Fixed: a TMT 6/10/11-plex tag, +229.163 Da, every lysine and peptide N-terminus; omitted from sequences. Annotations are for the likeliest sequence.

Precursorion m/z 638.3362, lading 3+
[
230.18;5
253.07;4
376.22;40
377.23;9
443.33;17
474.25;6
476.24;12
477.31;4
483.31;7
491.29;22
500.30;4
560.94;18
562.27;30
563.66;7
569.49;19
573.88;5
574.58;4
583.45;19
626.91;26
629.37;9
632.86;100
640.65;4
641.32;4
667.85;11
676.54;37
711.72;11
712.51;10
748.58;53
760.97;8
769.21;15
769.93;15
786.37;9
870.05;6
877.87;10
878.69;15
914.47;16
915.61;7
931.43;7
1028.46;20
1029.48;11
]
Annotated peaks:
376.22 → y(1)
443.33 → y(6)++
474.25 → y(2)-NH3
476.24 → b(2)
477.31 → b(2) iso1
491.29 → y(2)
500.30 → y(7)++
562.27 → y(3)
583.45 → b(7)++
640.65 → b(8)++
676.54 → b(9)++
711.72 → b(10)++
748.58 → y(5)
769.21 → b(11)++ or y(11)++
786.37 → b(4)
914.47 → b(5)
915.61 → b(5) iso1
1028.46 → b(6)
1029.48 → b(6) iso1
Proposed peptide: FVYFQNHDAADK
Est. probability: 99%
Other possibilities: none
Mass error: -0.9 ppm; Share of listed intensity explained: 53%; Backbone bonds with an ion: 9 of 11; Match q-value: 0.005; Species: Homo sapiens; Precursor neutral mass: 1911.987 Da; Specificity: one end was not made by the enzyme

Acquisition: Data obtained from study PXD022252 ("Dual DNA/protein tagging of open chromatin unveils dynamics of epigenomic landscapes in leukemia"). Biological source: Homo sapiens. Digested with trypsin. Instrument: LTQ Orbitrap; fragmentation: CID. MS2 resolution: low (0.5 m/z tolerance).